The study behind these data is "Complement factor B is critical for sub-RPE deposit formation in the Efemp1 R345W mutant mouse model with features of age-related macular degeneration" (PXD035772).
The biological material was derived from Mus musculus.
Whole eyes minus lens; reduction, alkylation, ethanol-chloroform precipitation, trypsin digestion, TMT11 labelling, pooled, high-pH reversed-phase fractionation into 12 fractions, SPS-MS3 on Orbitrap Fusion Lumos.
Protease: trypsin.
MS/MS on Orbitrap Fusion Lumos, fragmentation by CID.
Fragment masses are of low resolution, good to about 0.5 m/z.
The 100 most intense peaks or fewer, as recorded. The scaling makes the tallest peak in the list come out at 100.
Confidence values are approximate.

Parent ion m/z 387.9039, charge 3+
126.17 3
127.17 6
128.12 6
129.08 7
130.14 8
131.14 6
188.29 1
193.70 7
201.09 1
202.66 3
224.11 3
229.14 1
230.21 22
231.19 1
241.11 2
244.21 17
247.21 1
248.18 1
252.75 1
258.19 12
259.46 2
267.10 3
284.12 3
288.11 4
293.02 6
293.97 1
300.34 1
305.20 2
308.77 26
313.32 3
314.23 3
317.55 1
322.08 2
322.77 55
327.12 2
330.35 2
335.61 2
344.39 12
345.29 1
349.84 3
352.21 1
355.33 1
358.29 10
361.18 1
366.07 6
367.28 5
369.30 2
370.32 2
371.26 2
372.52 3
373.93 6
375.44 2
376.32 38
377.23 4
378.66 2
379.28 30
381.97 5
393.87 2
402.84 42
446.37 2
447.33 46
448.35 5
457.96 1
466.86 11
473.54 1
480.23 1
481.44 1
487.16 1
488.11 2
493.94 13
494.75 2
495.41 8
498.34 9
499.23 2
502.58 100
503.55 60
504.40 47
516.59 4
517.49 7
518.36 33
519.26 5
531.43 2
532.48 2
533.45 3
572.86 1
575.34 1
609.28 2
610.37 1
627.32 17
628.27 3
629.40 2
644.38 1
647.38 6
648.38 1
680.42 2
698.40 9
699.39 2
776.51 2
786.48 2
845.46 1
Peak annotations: 502.58 [a3]; 322.77 [b5^2]; 447.33 [y2]; 402.84 [y7^2]; 376.32 [y1]; 518.36 [y3]; 627.32 [b5-17]; 698.40 [b6-17]; 448.35 [y2 M+1]; 519.26 [y3 M+1]; 377.23 [y1 M+1]; 628.27 [b5-17 M+1]; 699.39 [b6-17 M+1]
Interpretation: [+229.1629]-QATGGAAK[+229.1629] (prob. 0.95)
Modifications: a TMT 6/10/11-plex tag on the N-terminus and a TMT 6/10/11-plex tag on K8; Molecular formula: C44[13C]8H90N12[15N]2O15; Error: -1.8 ppm; Bond coverage: 4 of 7; Protein: Spartin (Spart, Q8R1X6); Organism: Mus musculus; Stretches of unproven order: A2-G5